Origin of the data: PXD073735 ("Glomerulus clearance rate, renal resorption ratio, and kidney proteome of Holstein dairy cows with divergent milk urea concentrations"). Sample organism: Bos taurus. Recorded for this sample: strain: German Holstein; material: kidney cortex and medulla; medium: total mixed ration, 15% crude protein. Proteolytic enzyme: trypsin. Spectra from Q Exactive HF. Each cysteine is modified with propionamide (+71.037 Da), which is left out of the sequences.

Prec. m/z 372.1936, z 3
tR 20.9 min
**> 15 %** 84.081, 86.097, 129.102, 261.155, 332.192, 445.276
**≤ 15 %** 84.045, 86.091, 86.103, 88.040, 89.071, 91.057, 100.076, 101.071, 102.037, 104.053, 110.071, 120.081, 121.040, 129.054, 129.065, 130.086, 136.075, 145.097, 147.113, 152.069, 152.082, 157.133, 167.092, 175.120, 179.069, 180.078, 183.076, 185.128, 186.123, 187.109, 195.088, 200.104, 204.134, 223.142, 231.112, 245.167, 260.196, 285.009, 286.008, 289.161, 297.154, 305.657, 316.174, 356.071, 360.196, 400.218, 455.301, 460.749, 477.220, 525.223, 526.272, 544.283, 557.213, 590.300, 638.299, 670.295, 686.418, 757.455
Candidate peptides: {"M[Dioxidation]GHAGAIIAGGK": 0.85}
Mods: dioxidation on M1
Chemical formula: C46H79N15O15S
Precursor error: -1.0 ppm
Matched intensity: 69%
Bond coverage: 8 of 11
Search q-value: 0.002
Protein match: Succinate--CoA ligase [ADP/GDP-forming] subunit alpha, mitochondrial (SUCLG1, Q58DR8)
Location: 297-308
Species: Bos taurus
Observed mass: 1113.559 Da
Interpreted peaks: y1 = 147.113; y2 = 204.134; y3 = 261.155; y4 = 332.192; y5 = 445.276; y5++ = 223.142; y8 = 686.418; y9 = 757.455; b6 = 557.213; b7 = 670.295; y1-H2O = 129.102; y1-NH3 = 130.086; y2-H2O = 186.123; y2-NH3 = 187.109; AG-CO internal = 101.071; AG internal = 129.065; AI-CO internal = 157.133; GH-CO internal = 167.092; AI internal = 185.128; GH internal = 195.088; AGA internal = 200.104; imm. K-NH3 = 84.081; imm. L/I = 86.097; imm. M = 104.053; imm. H = 110.071